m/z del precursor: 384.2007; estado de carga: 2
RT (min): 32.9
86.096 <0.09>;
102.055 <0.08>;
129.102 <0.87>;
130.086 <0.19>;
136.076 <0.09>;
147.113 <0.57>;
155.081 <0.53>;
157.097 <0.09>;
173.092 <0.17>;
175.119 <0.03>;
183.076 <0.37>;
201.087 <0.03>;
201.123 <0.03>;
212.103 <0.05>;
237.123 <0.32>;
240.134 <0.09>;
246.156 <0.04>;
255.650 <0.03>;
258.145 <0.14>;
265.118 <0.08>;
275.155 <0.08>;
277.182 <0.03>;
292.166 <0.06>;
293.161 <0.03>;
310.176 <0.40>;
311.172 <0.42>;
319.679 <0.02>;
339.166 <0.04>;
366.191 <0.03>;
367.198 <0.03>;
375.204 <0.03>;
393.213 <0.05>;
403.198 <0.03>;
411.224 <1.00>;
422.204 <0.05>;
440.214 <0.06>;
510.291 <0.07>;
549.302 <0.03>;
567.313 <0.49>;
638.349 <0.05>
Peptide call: EAGVTYK
Estimated confidence: 0.99
PTMs: none; Molecular formula: C34H54N8O12; Calculated mass: 766.3861 Da; Mass error: +0.9 ppm; Explained intensity: 80%; Bond coverage: 6 of 6; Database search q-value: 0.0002; Stretches of unproven order: none
What each peak is:
86.096 <0.09> ?;
102.055 <0.08> a1;
129.102 <0.87> y1-H2O;
130.086 <0.19> y1-NH3;
136.076 <0.09> immonium Y;
147.113 <0.57> y1;
155.081 <0.53> ?;
157.097 <0.09> GV internal;
173.092 <0.17> a2;
175.119 <0.03> ?;
183.076 <0.37> b2-H2O;
201.087 <0.03> b2;
201.123 <0.03> VT internal;
212.103 <0.05> ?;
237.123 <0.32> TY-CO internal;
240.134 <0.09> GVT-H2O internal;
246.156 <0.04> ?;
255.650 <0.03> y4²⁺;
258.145 <0.14> GVT internal;
265.118 <0.08> TY internal;
275.155 <0.08> y5-H2O²⁺;
277.182 <0.03> ?;
292.166 <0.06> y2-H2O;
293.161 <0.03> ?;
310.176 <0.40> y2;
311.172 <0.42> ?;
319.679 <0.02> y6²⁺;
339.166 <0.04> b4-H2O;
366.191 <0.03> ?;
367.198 <0.03> ?;
375.204 <0.03> ?;
393.213 <0.05> y3-H2O;
403.198 <0.03> ?;
411.224 <1.00> y3;
422.204 <0.05> ?;
440.214 <0.06> b5-H2O;
510.291 <0.07> y4;
549.302 <0.03> y5-H2O;
567.313 <0.49> y5;
638.349 <0.05> y6

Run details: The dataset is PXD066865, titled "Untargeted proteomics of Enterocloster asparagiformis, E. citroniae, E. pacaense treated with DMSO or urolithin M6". Sample conditions: material: cell lysate; treatment: vehicle (DMSO); time: 4 h. Peptides were generated by digestion with trypsin. Instrument = Orbitrap Fusion.